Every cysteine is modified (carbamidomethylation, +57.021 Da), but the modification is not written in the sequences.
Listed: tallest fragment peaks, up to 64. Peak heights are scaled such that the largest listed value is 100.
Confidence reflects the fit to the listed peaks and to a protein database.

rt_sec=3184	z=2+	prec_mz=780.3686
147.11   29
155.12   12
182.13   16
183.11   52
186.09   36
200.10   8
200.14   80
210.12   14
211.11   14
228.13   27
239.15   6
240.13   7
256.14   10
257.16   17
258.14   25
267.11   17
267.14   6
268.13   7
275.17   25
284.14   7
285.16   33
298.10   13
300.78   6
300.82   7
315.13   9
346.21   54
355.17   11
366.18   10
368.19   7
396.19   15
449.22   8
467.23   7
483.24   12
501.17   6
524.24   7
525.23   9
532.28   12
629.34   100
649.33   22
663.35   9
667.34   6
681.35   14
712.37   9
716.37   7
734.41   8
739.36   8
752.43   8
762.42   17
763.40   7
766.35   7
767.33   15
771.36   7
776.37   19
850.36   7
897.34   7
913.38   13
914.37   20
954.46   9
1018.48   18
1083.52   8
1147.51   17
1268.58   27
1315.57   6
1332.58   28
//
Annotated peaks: {"147.11": "y1 +K", "275.17": "y2 +Q", "346.21": "y3 +A", "532.28": "y4 +W", "629.34": "y5 +P", "776.37": "y6 +M[Oxidation]", "1018.48": "y8 +NQ", "1147.51": "y9 +E", "1332.58": "y11 +GQ", "228.13": "b2 +QV", "285.16": "b3 +G", "258.14": "y2-NH3", "712.37": "y6-CH4SO", "1083.52": "y9-CH4SO", "1315.57": "y11-NH3", "210.12": "b2-H2O", "211.11": "b2-NH3", "267.14": "b3-H2O", "268.13": "b3-NH3", "396.19": "b4-NH3", "524.24": "b5-H2O", "525.23": "b5-NH3", "766.35": "b7-H2O", "767.33": "b7-NH3", "913.38": "b8-H2O", "914.37": "b8-NH3", "200.14": "a2", "257.16": "a3", "771.36": "p-H2O++", "186.09": "internal GQ", "200.10": "internal AQ", "256.14": "internal PW-CO", "284.14": "internal PW", "315.13": "internal GQE", "355.17": "internal PWA", "483.24": "internal PWAQ"}
Proposed sequence: QVGQENQM[Oxidation]PWAQK
Reliability: 0.99
Mods: oxidation on M8
Elemental formula: C66H102N20O22S
Calculated mass: 1558.7198 Da
Matched intensity: 69%
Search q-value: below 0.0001
Protein: Maleylacetoacetate isomerase (Gstz1, P57113)
Protein's organism: Rattus norvegicus
Measured neutral mass: 1558.723 Da
Residues the ladder does not order: Q1-V2, N6-Q7

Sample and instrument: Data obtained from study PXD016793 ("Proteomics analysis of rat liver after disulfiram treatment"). Sample source (organism): Rattus norvegicus. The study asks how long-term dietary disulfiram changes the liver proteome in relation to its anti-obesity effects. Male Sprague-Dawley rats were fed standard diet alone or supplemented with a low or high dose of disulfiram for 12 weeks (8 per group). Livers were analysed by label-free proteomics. The digest was prepared with trypsin. Measured on Q Exactive (HCD).